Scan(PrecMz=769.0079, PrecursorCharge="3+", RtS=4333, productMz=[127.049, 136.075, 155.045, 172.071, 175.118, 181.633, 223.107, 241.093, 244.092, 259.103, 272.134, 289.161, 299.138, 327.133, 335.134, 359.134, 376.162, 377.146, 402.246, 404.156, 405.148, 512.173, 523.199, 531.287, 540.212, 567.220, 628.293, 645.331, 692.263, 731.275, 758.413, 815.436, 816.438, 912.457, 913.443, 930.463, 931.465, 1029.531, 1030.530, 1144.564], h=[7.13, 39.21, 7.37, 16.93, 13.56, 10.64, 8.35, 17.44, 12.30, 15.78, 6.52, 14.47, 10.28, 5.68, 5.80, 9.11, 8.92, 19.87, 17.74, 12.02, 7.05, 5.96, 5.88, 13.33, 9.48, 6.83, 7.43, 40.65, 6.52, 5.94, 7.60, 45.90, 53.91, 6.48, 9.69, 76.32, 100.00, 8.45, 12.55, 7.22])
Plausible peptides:
* GNSYYYGNENNVDGLNELNR | confident, 99%
Modifications: none
Molecular formula: C97H141N29O37
Backbone bonds with an ion: 11 of 19
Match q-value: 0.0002
Stretches of unproven order: G1-N2, Y4-N11
Peak assignments: 136.08 is immonium Y; 155.05 is b2-17; 172.07 is b2; 175.12 is y1; 241.09 is b3-18; 244.09 is int NE; 259.10 is b3; 272.13 is y2-17; 289.16 is y2; 299.14 is int YY-28; 327.13 is int YY; 335.13 is int YGN; 402.25 is y3; 404.16 is b4-18; 531.29 is y4; 567.22 is b5-18; 645.33 is y5; 758.41 is y6; 815.44 is y7; 912.46 is y8-18; 913.44 is y8-17; 930.46 is y8; 1029.53 is y9

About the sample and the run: This one is from Arabidopsis thaliana. The protease here was trypsin. The mass spectrometer used was Orbitrap Fusion, with HCD as the fragmentation method.